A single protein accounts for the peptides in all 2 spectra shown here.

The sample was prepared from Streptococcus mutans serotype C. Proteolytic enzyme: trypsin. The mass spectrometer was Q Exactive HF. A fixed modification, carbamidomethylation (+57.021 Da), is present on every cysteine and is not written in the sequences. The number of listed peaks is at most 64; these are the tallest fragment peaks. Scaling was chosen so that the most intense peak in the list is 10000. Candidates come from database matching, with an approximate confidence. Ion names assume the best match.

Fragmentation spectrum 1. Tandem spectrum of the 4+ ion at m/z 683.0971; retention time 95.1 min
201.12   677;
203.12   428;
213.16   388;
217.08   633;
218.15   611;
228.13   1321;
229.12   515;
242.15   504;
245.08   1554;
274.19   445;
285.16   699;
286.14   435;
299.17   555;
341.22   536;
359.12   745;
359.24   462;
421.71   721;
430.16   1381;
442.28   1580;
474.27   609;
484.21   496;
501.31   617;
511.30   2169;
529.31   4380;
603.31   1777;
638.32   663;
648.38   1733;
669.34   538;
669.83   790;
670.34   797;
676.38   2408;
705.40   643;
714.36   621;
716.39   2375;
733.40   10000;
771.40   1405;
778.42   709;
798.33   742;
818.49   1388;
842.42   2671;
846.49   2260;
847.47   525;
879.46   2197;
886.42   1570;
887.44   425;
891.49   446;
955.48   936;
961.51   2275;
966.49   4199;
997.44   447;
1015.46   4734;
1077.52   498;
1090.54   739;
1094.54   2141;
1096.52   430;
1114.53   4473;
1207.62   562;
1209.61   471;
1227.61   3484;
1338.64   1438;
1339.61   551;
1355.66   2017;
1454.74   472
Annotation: {"218.15": "y2 +AK", "670.34": "y6", "771.40": "y7 +T", "886.42": "y8 +D", "1015.46": "y9 +E", "1114.53": "y10 +V", "1227.61": "y11 +L", "1355.66": "y12 +Q", "1454.74": "y13 +V", "442.28": "b4", "529.31": "b5 +S", "676.38": "b6 +F", "733.40": "b7 +G", "846.49": "b8 +L", "961.51": "b9 +D", "1090.54": "b10 +E", "638.32": "b12^2 +NA", "201.12": "y2-NH3", "997.44": "y9-H2O", "1096.52": "y10-H2O", "1209.61": "y11-H2O", "1338.64": "y12-NH3", "669.34": "y12-H2O^2", "669.83": "y12-NH3^2", "511.30": "b5-H2O", "501.31": "a5", "648.38": "a6", "705.40": "a7", "818.49": "a8", "213.16": "int LV", "217.08": "int DT", "228.13": "int VQ", "229.12": "int LD", "242.15": "int QL", "245.08": "int DE", "285.16": "int NAV", "286.14": "int GLD", "299.17": "int AVQ", "341.22": "int VQL", "359.12": "int DEN", "430.16": "int DENA"}
Top candidate: RTLASFGLDENAVQLVEDTSHEVAK
Posterior probability: 99%

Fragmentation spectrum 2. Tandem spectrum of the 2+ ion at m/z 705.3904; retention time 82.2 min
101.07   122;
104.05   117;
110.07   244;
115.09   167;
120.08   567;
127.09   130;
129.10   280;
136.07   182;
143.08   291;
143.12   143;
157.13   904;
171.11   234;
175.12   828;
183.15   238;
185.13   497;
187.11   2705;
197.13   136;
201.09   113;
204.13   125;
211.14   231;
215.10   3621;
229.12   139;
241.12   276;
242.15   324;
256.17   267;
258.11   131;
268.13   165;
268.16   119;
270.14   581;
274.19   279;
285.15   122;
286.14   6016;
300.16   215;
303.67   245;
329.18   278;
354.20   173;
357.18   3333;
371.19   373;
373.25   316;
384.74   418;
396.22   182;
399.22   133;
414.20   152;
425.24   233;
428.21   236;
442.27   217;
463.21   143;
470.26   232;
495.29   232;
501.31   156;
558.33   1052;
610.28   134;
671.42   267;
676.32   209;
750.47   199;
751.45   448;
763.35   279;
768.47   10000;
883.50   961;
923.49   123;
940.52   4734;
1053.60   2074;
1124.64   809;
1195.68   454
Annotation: {"175.12": "y1 +R", "274.19": "y2 +V", "373.25": "y3 +V", "501.31": "y4 +Q", "558.33": "y5 +G", "671.42": "y6 +I", "768.47": "y7 +P", "384.74": "y7^2", "883.50": "y8 +D", "940.52": "y9 +G", "1053.60": "y10 +L", "1124.64": "y11 +A", "1195.68": "y12 +A", "215.10": "b2 +DV", "286.14": "b3 +A", "357.18": "b4 +A", "470.26": "b5 +L", "751.45": "y7-NH3", "923.49": "y9-NH3", "268.13": "b3-H2O", "187.11": "a2", "329.18": "a4", "442.27": "a5", "115.09": "int AA-CO", "143.08": "int AA", "143.12": "int VA-CO", "157.13": "int AL-CO", "171.11": "int VA", "183.15": "int PI-CO", "185.13": "int AL", "211.14": "int PI", "242.15": "int VAA", "256.17": "int AAL", "268.16": "int PIG", "285.15": "int GQV", "396.22": "int PIGQ", "495.29": "int PIGQV", "101.07": "imm. Q"}
Top candidate: DVAALGDPIGQVVR
Posterior probability: 99%

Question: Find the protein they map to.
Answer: Gamma-glutamyl phosphate reductase (proA, Q8DVM9).

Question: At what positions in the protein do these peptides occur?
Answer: DVAALGDPIGQVVR (84-97), RTLASFGLDENAVQLVEDTSHEVAK (163-187).

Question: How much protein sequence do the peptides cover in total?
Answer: Covered: 39 of 416 residues = 9%.